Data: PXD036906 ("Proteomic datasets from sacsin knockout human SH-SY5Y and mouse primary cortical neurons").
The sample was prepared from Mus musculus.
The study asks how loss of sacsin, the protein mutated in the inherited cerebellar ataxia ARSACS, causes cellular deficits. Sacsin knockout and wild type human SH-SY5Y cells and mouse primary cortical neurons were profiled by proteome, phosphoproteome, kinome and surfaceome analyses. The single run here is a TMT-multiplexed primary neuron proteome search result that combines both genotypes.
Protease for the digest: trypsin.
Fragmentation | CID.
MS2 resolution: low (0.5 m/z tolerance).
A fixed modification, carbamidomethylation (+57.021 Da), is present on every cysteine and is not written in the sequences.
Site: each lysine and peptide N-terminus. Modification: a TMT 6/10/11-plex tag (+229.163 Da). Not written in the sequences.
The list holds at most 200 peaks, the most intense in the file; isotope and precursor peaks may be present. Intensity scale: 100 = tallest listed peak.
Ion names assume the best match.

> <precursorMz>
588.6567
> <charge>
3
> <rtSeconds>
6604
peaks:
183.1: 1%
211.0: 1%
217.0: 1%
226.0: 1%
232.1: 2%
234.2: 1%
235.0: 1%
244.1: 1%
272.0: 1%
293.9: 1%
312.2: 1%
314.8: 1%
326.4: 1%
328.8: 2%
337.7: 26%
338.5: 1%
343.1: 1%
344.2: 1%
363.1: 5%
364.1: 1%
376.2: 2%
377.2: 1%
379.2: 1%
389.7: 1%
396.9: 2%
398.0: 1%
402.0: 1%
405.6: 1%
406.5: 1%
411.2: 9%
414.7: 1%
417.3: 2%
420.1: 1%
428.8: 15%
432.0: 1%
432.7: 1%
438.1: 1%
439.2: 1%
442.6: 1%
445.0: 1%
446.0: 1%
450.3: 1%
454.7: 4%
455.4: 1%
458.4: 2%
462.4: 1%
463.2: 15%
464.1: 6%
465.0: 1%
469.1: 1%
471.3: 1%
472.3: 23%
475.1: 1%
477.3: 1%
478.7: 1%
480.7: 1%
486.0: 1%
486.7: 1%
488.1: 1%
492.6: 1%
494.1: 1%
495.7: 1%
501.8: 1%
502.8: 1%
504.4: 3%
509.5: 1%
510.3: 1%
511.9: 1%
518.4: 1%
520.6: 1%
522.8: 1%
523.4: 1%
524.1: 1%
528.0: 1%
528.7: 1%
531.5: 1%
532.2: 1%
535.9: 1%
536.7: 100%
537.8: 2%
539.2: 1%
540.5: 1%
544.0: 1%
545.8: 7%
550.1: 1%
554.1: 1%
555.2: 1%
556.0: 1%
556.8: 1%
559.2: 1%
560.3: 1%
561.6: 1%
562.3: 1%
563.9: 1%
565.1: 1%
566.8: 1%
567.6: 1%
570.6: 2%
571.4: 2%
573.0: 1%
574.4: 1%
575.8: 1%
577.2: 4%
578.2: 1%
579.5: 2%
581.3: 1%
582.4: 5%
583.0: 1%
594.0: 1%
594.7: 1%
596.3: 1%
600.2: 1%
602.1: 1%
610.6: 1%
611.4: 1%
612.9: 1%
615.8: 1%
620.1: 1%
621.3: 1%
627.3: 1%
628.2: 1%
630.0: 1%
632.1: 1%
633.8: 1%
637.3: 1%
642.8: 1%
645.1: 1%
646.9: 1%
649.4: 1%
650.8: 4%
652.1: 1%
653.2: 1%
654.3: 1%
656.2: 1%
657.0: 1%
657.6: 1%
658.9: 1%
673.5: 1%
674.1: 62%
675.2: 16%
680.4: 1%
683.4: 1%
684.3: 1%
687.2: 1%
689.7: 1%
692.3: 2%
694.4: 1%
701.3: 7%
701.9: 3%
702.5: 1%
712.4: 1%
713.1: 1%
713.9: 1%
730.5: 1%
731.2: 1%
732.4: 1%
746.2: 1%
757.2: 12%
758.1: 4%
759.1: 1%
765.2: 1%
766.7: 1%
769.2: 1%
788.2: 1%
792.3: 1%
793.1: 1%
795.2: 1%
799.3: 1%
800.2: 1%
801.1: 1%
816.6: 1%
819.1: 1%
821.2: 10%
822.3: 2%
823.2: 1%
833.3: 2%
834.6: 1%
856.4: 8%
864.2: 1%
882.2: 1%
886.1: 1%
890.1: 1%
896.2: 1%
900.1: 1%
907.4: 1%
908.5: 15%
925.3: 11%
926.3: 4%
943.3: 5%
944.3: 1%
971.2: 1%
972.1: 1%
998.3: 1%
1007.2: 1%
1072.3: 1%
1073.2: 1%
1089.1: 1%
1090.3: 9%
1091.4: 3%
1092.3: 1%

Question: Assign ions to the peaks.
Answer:
363.1: y(3) +MGR
577.2: y(5) +LT
674.1: y(6) +P
337.7: y(6)++
821.2: y(7) +F
411.2: y(7)++
908.5: y(8) +S
454.7: y(8)++
504.4: y(9)++ +V
757.2: b(5)
856.4: b(6) +V
428.8: b(6)++
943.3: b(7) +S
472.3: b(7)++
1090.3: b(8) +F
545.8: b(8)++
650.8: b(10)++ +PL
701.3: b(11)++ +T
925.3: b(7)-H2O
463.2: b(7)-H2O++
536.7: b(8)-H2O++
364.1: y(3) 13C
578.2: y(5) 13C
675.2: y(6) 13C
758.1: b(5) 13C
822.3: y(7) 13C
926.3: b(7)-H2O 13C
944.3: b(7) 13C
1091.4: b(8) 13C

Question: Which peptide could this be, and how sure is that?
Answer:
  VLGEEVSFPLTMGR [99%]

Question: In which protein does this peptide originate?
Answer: cGMP-dependent 3',5'-cyclic phosphodiesterase (Pde2a, Q922S4), residues 277 to 290 (other genes whose proteins hold it: 1).

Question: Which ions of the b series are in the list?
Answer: b5, b6, b7, b8, b10 and b11.